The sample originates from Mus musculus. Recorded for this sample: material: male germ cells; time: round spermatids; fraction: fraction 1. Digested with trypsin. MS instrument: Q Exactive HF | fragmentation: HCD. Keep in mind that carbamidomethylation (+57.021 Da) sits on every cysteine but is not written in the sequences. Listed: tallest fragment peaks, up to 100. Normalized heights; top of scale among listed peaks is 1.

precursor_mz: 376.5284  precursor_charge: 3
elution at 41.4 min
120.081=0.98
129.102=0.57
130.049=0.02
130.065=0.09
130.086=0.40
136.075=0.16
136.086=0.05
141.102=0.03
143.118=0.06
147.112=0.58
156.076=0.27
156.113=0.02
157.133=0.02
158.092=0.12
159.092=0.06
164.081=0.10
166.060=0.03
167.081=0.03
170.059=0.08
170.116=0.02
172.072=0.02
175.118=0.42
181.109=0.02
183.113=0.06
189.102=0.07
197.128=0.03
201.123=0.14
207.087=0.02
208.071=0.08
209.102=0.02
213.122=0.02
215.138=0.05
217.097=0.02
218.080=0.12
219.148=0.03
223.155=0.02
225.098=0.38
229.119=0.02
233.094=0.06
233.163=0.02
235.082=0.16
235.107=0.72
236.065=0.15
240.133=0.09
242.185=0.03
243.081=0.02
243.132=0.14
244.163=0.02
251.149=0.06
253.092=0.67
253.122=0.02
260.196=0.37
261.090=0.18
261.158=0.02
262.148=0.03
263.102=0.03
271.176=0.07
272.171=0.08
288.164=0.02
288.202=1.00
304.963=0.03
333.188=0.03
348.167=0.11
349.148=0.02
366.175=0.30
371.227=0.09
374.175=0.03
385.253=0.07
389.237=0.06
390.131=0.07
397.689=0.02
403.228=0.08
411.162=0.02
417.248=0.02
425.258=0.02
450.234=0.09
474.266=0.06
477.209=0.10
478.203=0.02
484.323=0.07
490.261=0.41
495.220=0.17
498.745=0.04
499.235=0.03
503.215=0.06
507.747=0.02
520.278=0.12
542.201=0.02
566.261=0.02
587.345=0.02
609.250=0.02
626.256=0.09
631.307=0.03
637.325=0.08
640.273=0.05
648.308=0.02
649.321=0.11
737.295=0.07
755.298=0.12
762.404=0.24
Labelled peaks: 147.11 is y1 +K, 260.20 is y2 +L, 389.24 is y3 +E, 520.28 is y4 +M, 649.32 is y5 +E, 762.40 is y6 +L, 450.23 is y7 2+ +H, 507.75 is y8 2+ +N[Deamidated], 229.12 is b2 +IN[Deamidated], 366.18 is b3 +H, 240.13 is b4 2+ +L, 129.10 is y1-H2O, 130.09 is y1-NH3, 242.19 is y2-H2O, 371.23 is y3-H2O, 631.31 is y5-H2O, 498.75 is y8-H2O 2+, 499.24 is y8-NH3 2+, 348.17 is b3-H2O, 349.15 is b3-NH3, 201.12 is a2, 374.18 is LEM internal, 390.13 is EME internal, 495.22 is N[Deamidated]HLE internal, 503.22 is LEME internal
Call: IN[Deamidated]HLEMELK
Conf.: confident
Alternatives: n/a
Modifications: deamidation on N2; Formula: C49H82N12O16S; Calculated mass: 1126.5692 Da; Share of listed intensity explained: 31%; Cleavages seen: 8 of 8; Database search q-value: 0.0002; Source protein: Synaptonemal complex central element protein 2 (Syce2, Q505B8); Protein's organism: Mus musculus; Observed mass: 1126.563 Da